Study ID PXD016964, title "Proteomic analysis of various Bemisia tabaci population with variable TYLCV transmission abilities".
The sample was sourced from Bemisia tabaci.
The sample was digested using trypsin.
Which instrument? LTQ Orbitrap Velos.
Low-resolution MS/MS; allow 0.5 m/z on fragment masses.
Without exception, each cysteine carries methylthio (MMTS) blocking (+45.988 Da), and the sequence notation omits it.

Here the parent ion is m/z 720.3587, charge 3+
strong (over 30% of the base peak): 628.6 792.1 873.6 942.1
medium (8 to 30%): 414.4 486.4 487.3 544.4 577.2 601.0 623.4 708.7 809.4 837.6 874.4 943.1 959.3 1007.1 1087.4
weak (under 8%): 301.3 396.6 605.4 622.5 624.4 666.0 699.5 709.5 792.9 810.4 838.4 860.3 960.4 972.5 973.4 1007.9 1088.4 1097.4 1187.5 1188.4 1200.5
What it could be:
1) YLHYPDAVLDYWHPLEK	99%
Modifications: none
Order not shown by the fragments: Y1-L2, P5-A7, P14-E16
Fragment annotation:
628.6  y15+++ or b15+++
873.6  y14++
792.1  y13++
942.1  y15++
486.4  y4+
837.6  b13++
623.4  y5+
809.4  y6+
1087.4  y8+
487.3  y4+ M+1
414.4  b3+
959.3  b8+
544.4  y8++
577.2  b4+
601.0  y9++
1007.1  b16++
1187.5  b10+
960.4  b8+ M+1
1088.4  y8+ M+1
860.3  b7+
810.4  y6+ M+1
972.5  y7+
1200.5  y9+
605.4  y5-H2O+
973.4  y7+ M+1
624.4  y5+ M+1
1188.4  b10+ M+1